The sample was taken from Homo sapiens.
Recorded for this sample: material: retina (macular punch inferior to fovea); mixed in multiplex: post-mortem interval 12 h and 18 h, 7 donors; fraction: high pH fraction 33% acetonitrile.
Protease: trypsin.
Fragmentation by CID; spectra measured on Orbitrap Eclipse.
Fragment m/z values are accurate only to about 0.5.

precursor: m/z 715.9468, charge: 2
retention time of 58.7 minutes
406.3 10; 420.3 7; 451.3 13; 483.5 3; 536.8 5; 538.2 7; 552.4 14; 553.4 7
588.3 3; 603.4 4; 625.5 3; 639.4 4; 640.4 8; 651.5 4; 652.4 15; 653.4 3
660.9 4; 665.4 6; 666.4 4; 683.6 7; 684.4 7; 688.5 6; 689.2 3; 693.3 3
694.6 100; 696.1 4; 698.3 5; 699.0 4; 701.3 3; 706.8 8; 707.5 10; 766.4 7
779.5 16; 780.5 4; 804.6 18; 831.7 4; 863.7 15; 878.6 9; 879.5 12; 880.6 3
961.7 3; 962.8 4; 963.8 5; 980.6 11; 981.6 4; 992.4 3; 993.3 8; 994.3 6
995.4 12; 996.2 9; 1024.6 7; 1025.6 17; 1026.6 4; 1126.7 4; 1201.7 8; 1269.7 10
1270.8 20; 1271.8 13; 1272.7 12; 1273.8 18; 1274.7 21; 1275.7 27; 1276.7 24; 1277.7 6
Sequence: [+304.2071]-TFVNLTK[+304.2071]
P(correct): 0.99
PTMs: a TMTpro tag on the N-terminus and a TMTpro tag on K7; Elemental formula: C54[13C]14H113N11[15N]4O17; Precursor error: +0.0 ppm; Explained intensity: 26%; From protein: Zinc finger protein 574 (ZNF574, Q6ZN55); Protein positions: 399-405; Precursor neutral mass: 1429.879 Da; Residues whose order the peaks leave open: none
Ion assignments:
451.3	y1
552.4	y2
665.4	y3
779.5	y4
878.6	y5
1025.6	y6
406.3	b1
553.4	b2
652.4	b3
766.4	b4
879.5	b5
980.6	b6
706.8	prec-H2O++
653.4	b3 isotope
780.5	y4 isotope
880.6	b5 isotope
981.6	b6 isotope
1026.6	y6 isotope